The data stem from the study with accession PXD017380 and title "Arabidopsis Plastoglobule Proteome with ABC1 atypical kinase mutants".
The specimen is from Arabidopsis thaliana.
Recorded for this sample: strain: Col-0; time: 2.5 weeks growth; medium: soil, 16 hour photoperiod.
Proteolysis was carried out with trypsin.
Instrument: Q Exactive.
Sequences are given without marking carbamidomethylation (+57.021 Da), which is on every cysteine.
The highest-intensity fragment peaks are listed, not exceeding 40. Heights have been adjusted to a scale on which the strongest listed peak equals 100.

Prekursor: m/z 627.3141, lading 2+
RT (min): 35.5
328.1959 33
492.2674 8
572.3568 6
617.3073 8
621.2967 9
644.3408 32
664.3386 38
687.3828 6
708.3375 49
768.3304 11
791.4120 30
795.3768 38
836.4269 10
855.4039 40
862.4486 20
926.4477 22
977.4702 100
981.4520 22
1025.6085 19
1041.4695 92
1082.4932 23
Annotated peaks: 492.2674 [y4] | 621.2967 [y5 +E] | 708.3375 [y6 +S] | 855.4039 [y7 +F] | 926.4477 [y8 +A] | 1041.4695 [y9 +D] | 644.3408 [y6-CH4SO] | 791.4120 [y7-CH4SO] | 862.4486 [y8-CH4SO] | 977.4702 [y9-CH4SO]
Likeliest peptide: LVDAFSELM[Oxidation]GR
Conf.: 99%
Modified residues: oxidation on M9
Formula: C54H88N14O18S
Theoretical neutral mass: 1252.6122 Da
Intensity explained: 65%
Bonds covered: 6 of 10
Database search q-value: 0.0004
Observed mass: 1252.614 Da
Stretches of unproven order: L1-V2, L8-R11